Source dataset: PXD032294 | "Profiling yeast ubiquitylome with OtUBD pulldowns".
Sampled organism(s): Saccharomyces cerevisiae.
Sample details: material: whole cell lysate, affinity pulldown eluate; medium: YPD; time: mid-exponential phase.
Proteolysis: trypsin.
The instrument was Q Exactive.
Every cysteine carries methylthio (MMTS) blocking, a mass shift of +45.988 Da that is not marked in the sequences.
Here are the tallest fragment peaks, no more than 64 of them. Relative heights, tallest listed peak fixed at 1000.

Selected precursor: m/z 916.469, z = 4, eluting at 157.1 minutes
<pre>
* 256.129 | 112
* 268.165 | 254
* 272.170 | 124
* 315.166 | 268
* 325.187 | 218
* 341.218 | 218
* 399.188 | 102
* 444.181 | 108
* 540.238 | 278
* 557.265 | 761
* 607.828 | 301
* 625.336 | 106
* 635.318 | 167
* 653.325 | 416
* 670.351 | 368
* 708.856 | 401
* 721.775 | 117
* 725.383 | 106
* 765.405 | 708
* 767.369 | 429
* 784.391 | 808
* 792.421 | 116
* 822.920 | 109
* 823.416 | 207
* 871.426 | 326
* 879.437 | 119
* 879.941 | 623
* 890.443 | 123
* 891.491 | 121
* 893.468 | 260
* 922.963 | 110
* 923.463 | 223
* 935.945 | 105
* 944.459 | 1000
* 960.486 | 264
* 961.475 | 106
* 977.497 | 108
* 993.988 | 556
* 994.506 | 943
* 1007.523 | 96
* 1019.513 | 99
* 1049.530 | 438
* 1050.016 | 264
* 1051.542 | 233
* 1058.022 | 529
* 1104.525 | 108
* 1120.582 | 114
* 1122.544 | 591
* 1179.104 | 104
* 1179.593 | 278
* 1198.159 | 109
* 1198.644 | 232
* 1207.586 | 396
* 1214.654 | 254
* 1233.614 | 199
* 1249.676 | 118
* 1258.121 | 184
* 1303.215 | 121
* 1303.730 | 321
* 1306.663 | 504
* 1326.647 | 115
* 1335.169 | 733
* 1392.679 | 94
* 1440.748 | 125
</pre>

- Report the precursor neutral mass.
  Subtract 1.00728 from the m/z and multiply the result by 4: 3661.847 Da.

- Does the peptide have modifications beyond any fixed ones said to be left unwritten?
  No.

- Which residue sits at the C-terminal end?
  R, that is, arginine.

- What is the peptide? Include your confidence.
  #1 NQSNLINPLGPTGLEQVENDISDQVTVAGSGSRPR: high

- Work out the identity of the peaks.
  272.170: y2+, 1214.654: y12+, 607.828: y12++, 708.856: y14++, 765.405: y15++, 822.920: y16++, 879.941: y17++, 944.459: y18++, 993.988: y19++, 1058.022: y20++, 1122.544: y21++, 1179.104: y22++, 1207.586: y23++, 1258.121: y24++, 871.426: y25+++, 1335.169: y26++, 890.443: y26+++, 960.486: y28+++, 444.181: b4+, 557.265: b5+, 670.351: b6+, 784.391: b7+, 1051.542: b10+, 1306.663: b13+, 935.945: y18-NH3++, 1326.647: y26-NH3++, 540.238: b5-NH3+, 653.325: b6-NH3+, 767.369: b7-NH3+, 977.497: b9-NH3+, 256.129: internal-GPT, 268.165: internal-PLG, 315.166: internal-SNL, 325.187: internal-INP, 341.218: internal-NLI, 823.416: y16++ isotope

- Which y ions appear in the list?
  y2, y12, y14, y15, y16, y17, y18, y19, y20, y21, y22, y23, y24, y25, y26 and y28.